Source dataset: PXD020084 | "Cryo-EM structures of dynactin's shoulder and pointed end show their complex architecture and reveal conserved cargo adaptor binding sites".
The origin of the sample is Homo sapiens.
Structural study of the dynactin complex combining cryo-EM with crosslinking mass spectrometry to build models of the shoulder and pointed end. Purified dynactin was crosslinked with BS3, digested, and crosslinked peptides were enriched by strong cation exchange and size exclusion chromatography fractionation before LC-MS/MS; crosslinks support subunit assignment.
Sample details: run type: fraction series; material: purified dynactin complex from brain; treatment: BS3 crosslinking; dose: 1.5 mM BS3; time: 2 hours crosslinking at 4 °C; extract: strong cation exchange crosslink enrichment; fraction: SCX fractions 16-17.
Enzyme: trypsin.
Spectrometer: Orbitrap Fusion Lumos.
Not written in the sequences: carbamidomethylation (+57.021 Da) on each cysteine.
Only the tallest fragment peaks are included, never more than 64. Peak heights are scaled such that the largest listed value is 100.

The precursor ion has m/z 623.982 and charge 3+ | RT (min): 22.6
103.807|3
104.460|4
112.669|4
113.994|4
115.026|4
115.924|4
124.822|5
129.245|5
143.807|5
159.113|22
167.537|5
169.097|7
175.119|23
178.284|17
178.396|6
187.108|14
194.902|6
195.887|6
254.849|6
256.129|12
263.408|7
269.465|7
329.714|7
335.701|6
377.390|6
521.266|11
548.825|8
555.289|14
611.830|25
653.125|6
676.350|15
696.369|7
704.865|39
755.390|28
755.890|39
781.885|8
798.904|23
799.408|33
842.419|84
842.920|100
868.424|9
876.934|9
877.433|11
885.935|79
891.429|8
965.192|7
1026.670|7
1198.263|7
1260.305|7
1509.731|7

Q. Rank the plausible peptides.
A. VSSSTGEIFTTSNRIDR
ID confidence: 0.99

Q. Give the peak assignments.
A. a2 (159.113) | b2-H2O (169.097) | y1 (175.119) | b2 (187.108) | b3-H2O (256.129) | y9 2+ (555.289) | y10 2+ (611.830) | y11 2+ (676.350) | y12 2+ (704.865) | y13 2+ (755.390) | y13 2+ iso1 (755.890) | y14 2+ (798.904) | y14 2+ iso1 (799.408) | y15 2+ (842.419) | y15 2+ iso1 (842.920) | y16-H2O 2+ (876.934) | y16-H2O 2+ iso1 (877.433) | y16 2+ (885.935)

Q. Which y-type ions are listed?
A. y1, y9, y10, y11, y12, y13, y14, y15 and y16.

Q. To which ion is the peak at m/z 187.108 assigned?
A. It is b2 at m/z 187.108: the first 2 residues (VS), charge 1+.